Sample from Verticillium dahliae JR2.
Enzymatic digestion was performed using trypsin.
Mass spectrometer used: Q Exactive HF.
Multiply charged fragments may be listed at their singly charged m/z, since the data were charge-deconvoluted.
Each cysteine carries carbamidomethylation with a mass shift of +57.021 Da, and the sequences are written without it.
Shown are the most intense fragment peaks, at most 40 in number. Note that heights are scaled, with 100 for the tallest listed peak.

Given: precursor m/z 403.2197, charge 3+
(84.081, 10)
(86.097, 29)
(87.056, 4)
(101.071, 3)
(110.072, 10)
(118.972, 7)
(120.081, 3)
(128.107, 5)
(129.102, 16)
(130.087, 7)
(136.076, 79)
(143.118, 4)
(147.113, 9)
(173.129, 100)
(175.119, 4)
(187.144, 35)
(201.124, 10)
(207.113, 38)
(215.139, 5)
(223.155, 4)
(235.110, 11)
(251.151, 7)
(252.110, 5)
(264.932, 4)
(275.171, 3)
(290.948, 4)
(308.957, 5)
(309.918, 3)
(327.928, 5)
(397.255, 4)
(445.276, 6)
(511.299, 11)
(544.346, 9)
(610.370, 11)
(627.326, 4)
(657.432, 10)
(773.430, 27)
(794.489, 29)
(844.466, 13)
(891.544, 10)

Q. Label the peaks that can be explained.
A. imm K-NH3 at 84.081; imm L/I at 86.097; imm N at 87.056; imm H at 110.072; y1-H2O at 129.102; y1-NH3 at 130.087; imm Y at 136.076; y1 at 147.113; a2 at 173.129; b2 at 201.124; internal YA-CO at 207.113; internal HL-CO at 223.155; internal YA at 235.110; internal HL at 251.151; internal NH at 252.110; y3 at 397.255; y4 at 511.299; y5 at 610.370; y6 at 773.430; y7 at 844.466

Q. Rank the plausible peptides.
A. SIYAYVNHLK (99%)

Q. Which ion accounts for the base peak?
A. The peak at m/z 173.129 is assigned to a2, which represents the first 2 residues (SI), charge 1+, minus CO.